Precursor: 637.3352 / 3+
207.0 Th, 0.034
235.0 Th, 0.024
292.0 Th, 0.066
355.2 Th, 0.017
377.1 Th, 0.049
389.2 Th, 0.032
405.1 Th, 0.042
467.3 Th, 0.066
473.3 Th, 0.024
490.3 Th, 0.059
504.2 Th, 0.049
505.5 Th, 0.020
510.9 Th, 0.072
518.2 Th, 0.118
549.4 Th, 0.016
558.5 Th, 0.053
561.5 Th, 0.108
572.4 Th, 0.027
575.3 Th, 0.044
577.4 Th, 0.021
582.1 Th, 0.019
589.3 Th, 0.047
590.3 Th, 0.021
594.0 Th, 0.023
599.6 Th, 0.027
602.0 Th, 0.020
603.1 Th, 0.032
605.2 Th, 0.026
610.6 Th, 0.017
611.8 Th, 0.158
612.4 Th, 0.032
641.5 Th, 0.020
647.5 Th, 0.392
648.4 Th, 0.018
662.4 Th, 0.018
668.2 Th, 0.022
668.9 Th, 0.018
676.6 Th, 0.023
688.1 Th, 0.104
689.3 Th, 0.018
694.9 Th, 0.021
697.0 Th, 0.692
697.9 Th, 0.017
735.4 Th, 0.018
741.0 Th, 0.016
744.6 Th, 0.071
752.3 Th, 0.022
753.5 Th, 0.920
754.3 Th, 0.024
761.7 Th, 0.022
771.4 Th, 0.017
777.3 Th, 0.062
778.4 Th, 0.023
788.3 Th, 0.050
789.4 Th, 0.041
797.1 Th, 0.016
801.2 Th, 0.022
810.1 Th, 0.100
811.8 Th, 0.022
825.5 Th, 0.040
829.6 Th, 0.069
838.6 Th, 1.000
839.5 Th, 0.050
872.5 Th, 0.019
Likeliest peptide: AYGLLVATTSRDSADTLR
Estimated probability: 0.99
Modifications: none
Molecular formula: C81H136N24O29
Calculated mass: 1908.9905 Da
Share of listed intensity explained: 76%
Cleavages seen: 13 of 17
Order not shown by the fragments: A1-Y2, S10-R11, D12-S13, L17-R18
Annotation:
mz,ion
838.6,y16++
753.5,y14++
697.0,y13++
647.5,y12++
611.8,y11++
518.2,b5
561.5,y10++
688.1,y13-H2O++
810.1,y15++
510.9,y9++
292.0,b3
777.3,y7
504.2,y4
575.3,y5
405.1,b4
207.0,a2
389.2,y3
235.0,b2
778.4,y7 13C
811.8,b16++

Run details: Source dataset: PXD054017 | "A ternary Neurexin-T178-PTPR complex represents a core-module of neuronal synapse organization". The study covers Mus musculus and Rattus norvegicus. Recorded for this sample: material: brain membrane fraction; treatment: affinity purification with anti-NRX1-3; method: Orbitrap Elite, CID top10. Digested with trypsin. The spectra were recorded with CID fragmentation. Fragment tolerance: 0.5 m/z.